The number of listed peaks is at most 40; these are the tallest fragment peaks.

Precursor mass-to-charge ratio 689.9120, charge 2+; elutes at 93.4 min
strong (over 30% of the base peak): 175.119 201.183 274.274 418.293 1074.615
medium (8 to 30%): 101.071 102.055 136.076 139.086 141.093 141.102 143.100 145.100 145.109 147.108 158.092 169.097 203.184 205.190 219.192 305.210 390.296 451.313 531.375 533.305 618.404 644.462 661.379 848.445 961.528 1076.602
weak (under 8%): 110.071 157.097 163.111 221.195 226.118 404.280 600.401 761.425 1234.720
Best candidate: [iTRAQ8plex]-LLSVEGSTLR (prob. 0.99)
Formula: C53[13C]7H107N16[15N]O19 | Theoretical neutral mass: 1377.8134 Da | Precursor mass error: -2.9 ppm | Cleavages seen: 5 of 9 | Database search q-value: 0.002 | Organism: Homo sapiens
Peak assignments: 175.119 (y1) | 533.305 (y5) | 761.425 (y7) | 848.445 (y8) | 961.528 (y9) | 418.293 (b1) | 531.375 (b2) | 618.404 (b3) | 158.092 (y1-NH3) | 600.401 (b3-H2O) | 390.296 (a1) | 102.055 (imm E) | 305.210 (tag ion)

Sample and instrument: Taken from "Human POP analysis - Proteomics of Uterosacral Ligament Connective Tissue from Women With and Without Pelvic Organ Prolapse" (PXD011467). The origin of the sample is Homo sapiens. The sample: material: uterosacral ligament connective tissue. Protein cleavage by trypsin. The peptides were measured on Q Exactive.